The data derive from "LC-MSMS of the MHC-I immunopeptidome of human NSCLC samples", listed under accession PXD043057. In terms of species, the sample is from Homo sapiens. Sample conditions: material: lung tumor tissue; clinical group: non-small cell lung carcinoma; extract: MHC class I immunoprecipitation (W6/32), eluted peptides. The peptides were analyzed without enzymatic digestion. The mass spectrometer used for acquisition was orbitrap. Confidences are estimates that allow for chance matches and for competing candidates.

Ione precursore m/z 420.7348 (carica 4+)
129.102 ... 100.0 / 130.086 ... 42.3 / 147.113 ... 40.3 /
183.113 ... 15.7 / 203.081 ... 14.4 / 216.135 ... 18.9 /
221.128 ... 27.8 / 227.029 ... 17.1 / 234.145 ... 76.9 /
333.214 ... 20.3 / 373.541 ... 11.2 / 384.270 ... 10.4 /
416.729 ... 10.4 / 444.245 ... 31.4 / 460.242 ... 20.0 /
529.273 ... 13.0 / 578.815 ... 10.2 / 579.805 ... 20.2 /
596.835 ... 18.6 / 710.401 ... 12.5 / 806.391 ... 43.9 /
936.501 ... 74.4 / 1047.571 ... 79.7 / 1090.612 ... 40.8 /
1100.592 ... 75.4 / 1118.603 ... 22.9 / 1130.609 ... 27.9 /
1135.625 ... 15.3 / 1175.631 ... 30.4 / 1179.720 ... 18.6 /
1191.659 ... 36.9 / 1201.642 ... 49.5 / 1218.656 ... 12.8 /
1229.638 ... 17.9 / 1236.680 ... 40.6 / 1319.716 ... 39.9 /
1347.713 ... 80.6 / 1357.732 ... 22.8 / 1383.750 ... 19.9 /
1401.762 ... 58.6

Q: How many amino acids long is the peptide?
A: Peptide length = 14 residues.

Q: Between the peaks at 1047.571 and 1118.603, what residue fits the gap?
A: For a gap of 71.032, the match is alanine (A), with residue mass 71.037.

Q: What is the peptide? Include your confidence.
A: SNRYERLKATQVSK (prob. 0.99)

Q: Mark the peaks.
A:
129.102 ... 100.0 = y1-H2O / 130.086 ... 42.3 = y1-NH3 / 147.113 ... 40.3 = y1 /
183.113 ... 15.7 = unknown / 203.081 ... 14.4 = unknown / 216.135 ... 18.9 = y2-H2O /
221.128 ... 27.8 = unknown / 227.029 ... 17.1 = unknown / 234.145 ... 76.9 = y2 /
333.214 ... 20.3 = y3 / 373.541 ... 11.2 = b9+++ / 384.270 ... 10.4 = unknown /
416.729 ... 10.4 = unknown / 444.245 ... 31.4 = y4-NH3 / 460.242 ... 20.0 = b7++ /
529.273 ... 13.0 = unknown / 578.815 ... 10.2 = unknown / 579.805 ... 20.2 = unknown /
596.835 ... 18.6 = unknown / 710.401 ... 12.5 = unknown / 806.391 ... 43.9 = b6 /
936.501 ... 74.4 = unknown / 1047.571 ... 79.7 = b8 / 1090.612 ... 40.8 = a9 /
1100.592 ... 75.4 = b9-H2O / 1118.603 ... 22.9 = b9 / 1130.609 ... 27.9 = unknown /
1135.625 ... 15.3 = unknown / 1175.631 ... 30.4 = unknown / 1179.720 ... 18.6 = unknown /
1191.659 ... 36.9 = unknown / 1201.642 ... 49.5 = b10-H2O / 1218.656 ... 12.8 = unknown /
1229.638 ... 17.9 = unknown / 1236.680 ... 40.6 = unknown / 1319.716 ... 39.9 = a11 /
1347.713 ... 80.6 = b11 / 1357.732 ... 22.8 = unknown / 1383.750 ... 19.9 = unknown /
1401.762 ... 58.6 = unknown

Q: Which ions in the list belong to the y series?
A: y1, y2 and y3.

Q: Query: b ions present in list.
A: b6, b7, b8, b9 and b11.

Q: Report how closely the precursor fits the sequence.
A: Theoretical m/z 420.7351; mass error -0.8 ppm.

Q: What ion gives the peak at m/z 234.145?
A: m/z 234.145 is y2: the last 2 residues (SK), charge 1+.